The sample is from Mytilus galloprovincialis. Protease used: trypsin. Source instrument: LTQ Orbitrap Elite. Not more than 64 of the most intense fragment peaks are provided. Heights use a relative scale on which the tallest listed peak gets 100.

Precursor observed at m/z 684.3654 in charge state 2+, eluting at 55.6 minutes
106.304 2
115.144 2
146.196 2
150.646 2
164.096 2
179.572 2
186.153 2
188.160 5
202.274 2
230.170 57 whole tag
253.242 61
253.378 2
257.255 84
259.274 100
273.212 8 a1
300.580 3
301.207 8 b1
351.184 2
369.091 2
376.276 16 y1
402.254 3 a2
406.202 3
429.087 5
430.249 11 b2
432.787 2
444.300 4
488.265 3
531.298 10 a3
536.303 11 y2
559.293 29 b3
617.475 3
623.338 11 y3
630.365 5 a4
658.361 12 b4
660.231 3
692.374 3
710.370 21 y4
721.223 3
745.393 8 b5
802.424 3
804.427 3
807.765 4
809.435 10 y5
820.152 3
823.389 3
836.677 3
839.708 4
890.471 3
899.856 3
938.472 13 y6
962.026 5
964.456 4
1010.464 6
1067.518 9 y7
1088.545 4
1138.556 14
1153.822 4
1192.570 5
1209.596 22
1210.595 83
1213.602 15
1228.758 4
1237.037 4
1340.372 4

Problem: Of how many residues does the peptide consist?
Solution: It contains 8 residues.

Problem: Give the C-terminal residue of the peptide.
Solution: Residue: lysine (K).

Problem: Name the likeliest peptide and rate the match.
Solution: [TMT6plex]-AEEVSSC[Carbamidomethyl]K[TMT6plex] [99%]